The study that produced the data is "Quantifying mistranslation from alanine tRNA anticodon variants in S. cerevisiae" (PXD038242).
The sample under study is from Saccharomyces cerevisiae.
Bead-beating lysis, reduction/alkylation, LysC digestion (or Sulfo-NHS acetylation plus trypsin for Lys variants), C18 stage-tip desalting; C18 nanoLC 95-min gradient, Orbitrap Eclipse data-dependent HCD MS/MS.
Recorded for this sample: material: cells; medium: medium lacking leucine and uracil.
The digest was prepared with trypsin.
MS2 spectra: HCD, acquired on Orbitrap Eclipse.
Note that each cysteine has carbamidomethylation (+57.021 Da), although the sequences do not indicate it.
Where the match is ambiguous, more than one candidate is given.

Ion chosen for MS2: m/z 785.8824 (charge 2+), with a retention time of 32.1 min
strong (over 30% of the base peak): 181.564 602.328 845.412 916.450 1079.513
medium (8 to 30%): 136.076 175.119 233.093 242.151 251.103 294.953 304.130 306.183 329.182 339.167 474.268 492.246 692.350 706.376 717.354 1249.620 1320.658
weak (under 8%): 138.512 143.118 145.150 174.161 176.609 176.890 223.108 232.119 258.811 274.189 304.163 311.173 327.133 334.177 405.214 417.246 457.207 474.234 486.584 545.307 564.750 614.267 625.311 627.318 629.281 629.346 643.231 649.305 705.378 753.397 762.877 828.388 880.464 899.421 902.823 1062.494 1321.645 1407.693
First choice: YSAK[Acetyl]YAQDGAGIER [very strong]
PTMs: acetylation on K4 | Theoretical neutral mass: 1569.7423 Da | Intensity explained: 73% | Cleavages seen: 13 of 13 | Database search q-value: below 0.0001 | Observed mass: 1569.750 Da
Matched peaks:
m/z 1079.513: y(10)
m/z 916.450: y(9)
m/z 602.328: y(6)
m/z 845.412: y(8)
m/z 492.246: b(4)
m/z 242.151: internal AK[Acetyl]
m/z 717.354: y(7)
m/z 1249.620: y(11)
m/z 136.076: imm Y
m/z 329.182: internal SAK[Acetyl]
m/z 175.119: y(1)
m/z 304.130: b(3)-H2O
m/z 233.093: b(2)-H2O
m/z 1320.658: y(12)
m/z 474.268: y(4)
m/z 306.183: internal K[Acetyl]Y-CO
m/z 251.103: b(2)
m/z 223.108: a(2)
m/z 828.388: y(8)-NH3
m/z 1062.494: y(10)-NH3
m/z 405.214: internal AK[Acetyl]Y
m/z 334.177: internal K[Acetyl]Y
m/z 474.234: b(4)-H2O
m/z 304.163: y(2)
m/z 545.307: y(5)
m/z 625.311: y(11) 2+
m/z 1407.693: y(13)
m/z 311.173: internal SAK[Acetyl]-H2O
m/z 899.421: y(9)-NH3
m/z 143.118: imm K(ac)
m/z 417.246: y(3)